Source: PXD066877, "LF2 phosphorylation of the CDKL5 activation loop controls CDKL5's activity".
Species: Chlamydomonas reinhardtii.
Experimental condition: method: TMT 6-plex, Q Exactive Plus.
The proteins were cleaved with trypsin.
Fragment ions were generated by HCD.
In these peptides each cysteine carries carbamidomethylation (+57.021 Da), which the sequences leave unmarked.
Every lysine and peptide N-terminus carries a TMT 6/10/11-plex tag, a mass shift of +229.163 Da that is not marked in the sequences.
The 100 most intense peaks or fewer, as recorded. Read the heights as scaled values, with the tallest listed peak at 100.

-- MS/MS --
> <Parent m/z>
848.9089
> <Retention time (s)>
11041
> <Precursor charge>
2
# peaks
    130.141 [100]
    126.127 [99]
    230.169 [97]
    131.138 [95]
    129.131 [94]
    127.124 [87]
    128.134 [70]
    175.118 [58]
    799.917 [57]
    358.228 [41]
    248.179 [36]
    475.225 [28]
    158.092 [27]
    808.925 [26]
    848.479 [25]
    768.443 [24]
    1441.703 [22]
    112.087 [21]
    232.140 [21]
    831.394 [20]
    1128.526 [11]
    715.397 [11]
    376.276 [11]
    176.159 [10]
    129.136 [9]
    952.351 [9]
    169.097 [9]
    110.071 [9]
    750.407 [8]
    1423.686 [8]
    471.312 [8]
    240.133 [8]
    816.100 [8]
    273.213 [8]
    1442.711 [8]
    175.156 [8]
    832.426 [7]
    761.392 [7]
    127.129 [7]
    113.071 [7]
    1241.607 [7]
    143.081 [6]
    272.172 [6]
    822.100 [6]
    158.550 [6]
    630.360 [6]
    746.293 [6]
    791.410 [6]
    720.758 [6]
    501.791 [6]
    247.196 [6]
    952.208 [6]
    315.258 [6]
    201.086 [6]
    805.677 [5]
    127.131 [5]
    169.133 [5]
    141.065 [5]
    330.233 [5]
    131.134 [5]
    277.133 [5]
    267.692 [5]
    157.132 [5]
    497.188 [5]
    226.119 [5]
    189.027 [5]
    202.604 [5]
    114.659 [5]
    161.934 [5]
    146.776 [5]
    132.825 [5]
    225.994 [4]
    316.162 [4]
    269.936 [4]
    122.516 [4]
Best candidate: QLS(ph)IDQLDNEGR
Chance of being right: 0.99
Alternatives: -
Elemental formula: C64[13C]4H115N19[15N]O28P; Precursor error: +0.0 ppm; Intensity explained: 71%; Bond coverage: 6 of 11; Organism: Chlamydomonas reinhardtii; Measured neutral mass: 1695.803 Da; Order not shown by the fragments: S3-D5, Q6-D8, N9-E10
Matched peaks: 175.118 y1, 232.140 y2, 475.225 y4, 831.394 y7, 358.228 b1, 471.312 b2, 158.092 y1-NH3, 1128.526 y10-H3PO4, 1241.607 y11-H3PO4, 768.443 b5-H3PO4, 330.233 a1, 799.917 prec-H3PO4++, 112.087 imm R-NH3, 230.169 whole tag, 126.127 tag reporter, 127.124 tag reporter, 127.129 tag reporter, 127.131 tag reporter, 128.134 tag reporter, 129.131 tag reporter, 129.136 tag reporter, 130.141 tag reporter, 131.134 tag reporter, 131.138 tag reporter